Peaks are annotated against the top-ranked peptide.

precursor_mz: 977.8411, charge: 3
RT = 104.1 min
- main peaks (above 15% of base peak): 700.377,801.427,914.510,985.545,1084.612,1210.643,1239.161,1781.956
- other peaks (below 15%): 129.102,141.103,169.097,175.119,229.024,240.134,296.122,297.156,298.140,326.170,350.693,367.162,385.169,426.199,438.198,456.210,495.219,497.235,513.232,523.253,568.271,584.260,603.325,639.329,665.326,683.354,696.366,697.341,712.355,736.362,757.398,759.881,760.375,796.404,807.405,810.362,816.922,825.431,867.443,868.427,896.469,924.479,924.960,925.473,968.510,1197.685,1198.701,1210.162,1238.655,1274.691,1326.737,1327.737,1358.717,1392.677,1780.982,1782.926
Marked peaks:
* 175.12 = y1 +R
* 603.33 = y5
* 700.38 = y6 +P
* 350.69 = y6++
* 801.43 = y7 +T
* 914.51 = y8 +L
* 985.55 = y9 +A
* 1084.61 = y10 +V
* 1197.69 = y11 +L
* 1326.74 = y12 +E
* 1210.16 = y23++
* 1238.66 = y24++ +G
* 385.17 = b4
* 456.21 = b5 +A
* 513.23 = b6 +G
* 810.36 = b9 +PEA
* 683.35 = y6-NH3
* 968.51 = y9-NH3
* 296.12 = b3-H2O
* 367.16 = b4-H2O
* 438.20 = b5-H2O
* 495.22 = b6-H2O
* 141.10 = int PA-CO
* 169.10 = int PA
* 240.13 = int PAA
* 297.16 = int PAAG
* 298.14 = int PEA
* 326.17 = int PDL
* 523.25 = int PAAGPE
* 584.26 = int PDLEE
* 697.34 = int PDLEEL
* 1327.74 = y12 isotope
Sequences that fit:
1. ESPAAGPEAAAAKPDLEELVALTPPSPFR, probability 99%
Mods: none | Chemical formula: C131H207N33O43 | Precursor error: -0.4 ppm | Explained intensity: 62% | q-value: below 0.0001 | Protein: Metabotropic glutamate receptor 5 (GRM5, P41594) | Residues: 1142-1170

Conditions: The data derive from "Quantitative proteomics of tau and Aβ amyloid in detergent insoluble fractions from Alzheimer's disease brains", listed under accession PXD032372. Species sampled: Homo sapiens. Recorded for this sample: material: frontal cortex; clinical group: Alzheimer's disease. Digestion was done with trypsin. Spectra from Orbitrap Eclipse, fragmentation method HCD.